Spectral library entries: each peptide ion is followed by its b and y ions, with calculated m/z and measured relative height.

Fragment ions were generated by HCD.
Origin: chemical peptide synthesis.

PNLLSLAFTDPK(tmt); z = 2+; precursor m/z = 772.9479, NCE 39
212.103(390) = b2 / 325.187(300) = b3 / 376.276(70) = y1 / 438.271(30) = b4 / 473.328(999) = y2
525.303(20) = b5 / 588.355(30) = y3 / 689.403(30) = y4 / 836.472(50) = y5 / 907.509(40) = y6
1020.593(10) = y7 / 1107.625(20) = y8

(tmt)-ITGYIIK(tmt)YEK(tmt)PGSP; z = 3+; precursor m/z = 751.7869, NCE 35
116.071(83) = y1 / 203.103(83) = y2 / 343.254(999) = b1 / 357.177(416) = y4 / 444.302(333) = b2
501.323(250) = b3 / 624.410(916) = b7++ / 664.387(583) = b4 / 682.403(333) = y8++ / 705.942(333) = b8++
714.435(583) = y5 / 738.945(333) = y9++ / 770.463(916) = b9++ / 777.471(500) = b5 / 795.487(167) = y10++
843.477(167) = y6 / 877.019(83) = y11++ / 890.555(250) = b6 / 905.529(250) = y12++ / 949.092(416) = b10++
956.053(833) = y13++ / 1006.541(416) = y7 / 1363.799(83) = y8

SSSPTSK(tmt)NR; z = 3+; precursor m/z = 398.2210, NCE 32
175.071(120) = b2 / 175.119(50) = y1 / 289.162(30) = y2 / 323.714(30) = y3++ / 367.230(150) = y4++
417.753(430) = y5++ / 466.280(999) = y6++ / 509.796(679) = y7++ / 553.312(200) = y8++

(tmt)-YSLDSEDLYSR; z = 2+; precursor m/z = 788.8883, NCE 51
175.119(999) = y1 / 262.151(140) = y2 / 393.234(420) = b1 / 425.214(60) = y3 / 480.266(430) = b2
538.298(280) = y4 / 593.350(100) = b3 / 653.325(30) = y5 / 708.377(460) = b4 / 795.409(70) = b5
869.400(40) = y7 / 924.451(50) = b6 / 1039.478(70) = b7

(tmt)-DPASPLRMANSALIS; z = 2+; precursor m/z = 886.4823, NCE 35
219.134(40) = y2 / 345.197(999) = b1 / 442.250(20) = b2 / 483.782(50) = b7++ / 513.287(70) = b3
549.302(20) = b8++ / 584.821(30) = b9++ / 600.319(160) = b4 / 641.842(60) = b10++ / 685.358(170) = b11++
720.877(619) = b12++ / 777.419(789) = b13++ / 810.456(40) = b6 / 833.961(300) = b14++ / 1172.646(70) = y11
1259.678(30) = y12 / 1427.767(330) = y14 / 1440.747(20) = b12

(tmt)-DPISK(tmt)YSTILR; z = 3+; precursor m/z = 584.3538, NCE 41
175.119(629) = y1 / 288.203(60) = y2 / 345.197(889) = b1 / 401.287(30) = y3 / 442.250(100) = b2
500.316(180) = b5++ / 502.335(30) = y4 / 555.334(110) = b3 / 581.847(110) = b6++ / 589.367(70) = y5
598.864(110) = y8++ / 625.363(220) = b7++ / 642.366(40) = b4 / 675.887(380) = b8++ / 703.932(999) = y10++
732.429(120) = b9++ / 752.430(120) = y6 / 788.971(110) = b10++ / 1109.688(10) = y7 / 1196.720(60) = y8
1249.719(260) = b7